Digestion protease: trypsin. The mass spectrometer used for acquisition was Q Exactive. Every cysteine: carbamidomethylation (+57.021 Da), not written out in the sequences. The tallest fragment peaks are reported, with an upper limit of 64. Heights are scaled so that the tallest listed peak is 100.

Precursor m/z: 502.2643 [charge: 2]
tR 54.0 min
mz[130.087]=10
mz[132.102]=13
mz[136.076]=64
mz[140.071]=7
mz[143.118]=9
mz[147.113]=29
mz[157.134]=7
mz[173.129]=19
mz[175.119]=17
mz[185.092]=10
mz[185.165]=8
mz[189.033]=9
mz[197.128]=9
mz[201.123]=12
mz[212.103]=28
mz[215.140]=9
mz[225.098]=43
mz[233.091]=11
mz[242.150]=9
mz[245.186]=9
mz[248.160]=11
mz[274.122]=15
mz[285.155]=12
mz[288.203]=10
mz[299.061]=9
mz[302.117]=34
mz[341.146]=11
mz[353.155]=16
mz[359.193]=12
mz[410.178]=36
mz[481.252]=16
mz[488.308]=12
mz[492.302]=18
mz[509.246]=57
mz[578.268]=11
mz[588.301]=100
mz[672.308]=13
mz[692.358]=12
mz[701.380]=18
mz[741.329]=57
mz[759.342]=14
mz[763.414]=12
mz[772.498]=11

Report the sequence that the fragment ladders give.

Precursor (2+) at m/z 502.2643: neutral mass 1002.514 Da.

With a proton (1.007) as the starting point, the b ladder from the N-terminus reads:
b2 225.098: +224.091 = a gap consistent with H + S
b3 353.155: +128.057 = Q
b4 410.178: +57.023 = G
b5 509.246: +99.068 = V
b6 672.308: +163.062 = Y
b7 759.342: +87.034 = S
The gap from the last b ion to the whole peptide (MH+, less water) is 226.17, which corresponds to a mass that would fit L/I + L/I

Putting the steps together: [224.091 Da]QGVYS[226.17 Da]. This is not a full sequence.

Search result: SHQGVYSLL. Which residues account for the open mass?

SH accounts for the 224.091 gap (calc. 224.091).
LL accounts for the 226.17 gap (calc. 226.168).
Whole peptide: calculated 1002.513 Da, measured 1002.514.

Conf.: 0.99
Annotated peaks:
* 136.08 = imm Y
* 741.33 = b7-18
* 509.25 = b5
* 225.10 = b2
* 410.18 = b4
* 481.25 = a5
* 353.16 = b3
* 759.34 = b7
* 132.10 = y1
* 672.31 = b6
* 285.16 = internal QGV
* 245.19 = y2